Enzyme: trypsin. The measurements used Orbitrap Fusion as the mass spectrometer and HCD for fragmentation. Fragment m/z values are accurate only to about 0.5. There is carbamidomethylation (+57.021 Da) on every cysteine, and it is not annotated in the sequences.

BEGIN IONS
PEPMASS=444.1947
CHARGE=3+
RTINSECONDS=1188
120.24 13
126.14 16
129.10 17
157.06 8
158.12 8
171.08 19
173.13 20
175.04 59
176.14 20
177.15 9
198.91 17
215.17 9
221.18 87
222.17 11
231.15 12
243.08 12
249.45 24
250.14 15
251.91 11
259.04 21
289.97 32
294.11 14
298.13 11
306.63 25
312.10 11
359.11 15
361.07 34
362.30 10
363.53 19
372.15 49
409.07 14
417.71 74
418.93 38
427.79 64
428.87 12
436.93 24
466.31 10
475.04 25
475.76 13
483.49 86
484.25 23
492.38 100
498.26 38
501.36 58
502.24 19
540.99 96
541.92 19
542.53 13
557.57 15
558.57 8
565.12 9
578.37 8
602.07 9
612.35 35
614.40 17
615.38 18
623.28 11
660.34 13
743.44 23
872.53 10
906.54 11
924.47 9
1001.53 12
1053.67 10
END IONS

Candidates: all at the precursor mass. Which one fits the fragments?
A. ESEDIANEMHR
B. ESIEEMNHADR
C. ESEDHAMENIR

The answer is ESIEEMNHADR, option B. b and y ions matched: 6 for A, 15 for B and 3 for C.

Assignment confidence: 0.99
Assigned peaks:
* 175.04 = y_1
* 501.36 = y_8^2
* 372.15 = y_6^2
* 498.26 = y_4
* 612.35 = y_5
* 361.07 = y_3
* 289.97 = y_2
* 306.63 = y_5^2
* 436.93 = y_7^2
* 743.44 = y_6
* 1001.53 = y_8
* 312.10 = b_3-H2O
* 872.53 = y_7
* 158.12 = y_1-NH3
* 157.06 = y_1-H2O